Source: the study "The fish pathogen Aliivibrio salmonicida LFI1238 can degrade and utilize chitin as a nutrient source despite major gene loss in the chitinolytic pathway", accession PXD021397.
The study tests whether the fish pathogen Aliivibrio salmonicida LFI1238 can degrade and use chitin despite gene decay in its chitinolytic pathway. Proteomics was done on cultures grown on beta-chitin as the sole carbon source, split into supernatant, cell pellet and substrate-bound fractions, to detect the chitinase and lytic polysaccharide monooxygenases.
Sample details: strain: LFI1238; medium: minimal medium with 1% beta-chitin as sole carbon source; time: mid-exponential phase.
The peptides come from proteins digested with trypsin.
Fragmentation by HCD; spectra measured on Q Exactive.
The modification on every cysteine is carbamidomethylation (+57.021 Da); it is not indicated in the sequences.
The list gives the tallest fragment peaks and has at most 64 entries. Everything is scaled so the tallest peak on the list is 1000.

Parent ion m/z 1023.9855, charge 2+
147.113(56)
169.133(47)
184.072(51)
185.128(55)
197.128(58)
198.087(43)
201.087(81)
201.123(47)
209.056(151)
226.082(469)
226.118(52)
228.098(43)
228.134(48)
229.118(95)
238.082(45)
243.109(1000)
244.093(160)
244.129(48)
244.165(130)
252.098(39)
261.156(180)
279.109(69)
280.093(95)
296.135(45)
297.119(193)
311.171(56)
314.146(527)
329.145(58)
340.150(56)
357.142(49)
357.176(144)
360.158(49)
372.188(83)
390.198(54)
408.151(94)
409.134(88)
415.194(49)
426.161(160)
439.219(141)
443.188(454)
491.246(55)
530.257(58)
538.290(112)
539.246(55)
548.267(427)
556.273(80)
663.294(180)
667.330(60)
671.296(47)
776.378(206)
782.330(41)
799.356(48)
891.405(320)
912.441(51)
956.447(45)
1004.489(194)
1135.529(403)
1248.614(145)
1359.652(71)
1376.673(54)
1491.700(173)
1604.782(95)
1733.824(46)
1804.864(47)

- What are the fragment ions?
  y(1) at 147.113 | y(2) at 261.156 | y(3) at 390.198 | y(4) at 491.246 | y(5) at 548.267 | y(6) at 663.294 | y(7) at 776.378 | y(8) at 891.405 | y(9) at 1004.489 | y(10) at 1135.529 | y(11) at 1248.614 | y(12) at 1376.673 | y(13) at 1491.700 | y(14) at 1604.782 | y(15) at 1733.824 | y(16) at 1804.864 | b(2) at 243.109 | b(3) at 314.146 | b(4) at 443.188 | b(5) at 556.273 | b(6) at 671.296 | b(7) at 799.356 | b(8) at 912.441 | y(2)-NH3 at 244.129 | y(3)-H2O at 372.188 | y(5)-H2O at 530.257 | y(12)-NH3 at 1359.652 | b(2)-NH3 at 226.082 | b(3)-H2O at 296.135 | b(3)-NH3 at 297.119 | b(4)-NH3 at 426.161 | b(5)-NH3 at 539.246 | b(7)-NH3 at 782.330 | a(4) at 415.194 | internal-AE at 201.087 | internal-ID-CO at 201.123 | internal-ID at 229.118 | internal-DQ at 244.093 | internal-QAE at 329.145 | internal-IDQ at 357.176 | internal-MID at 360.158

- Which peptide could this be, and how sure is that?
  NQAEIDQIMIDLDGTENK
Match confidence: confident, 99%
Not ruled out: none

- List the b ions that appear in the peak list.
  b2, b3, b4, b5, b6, b7 and b8.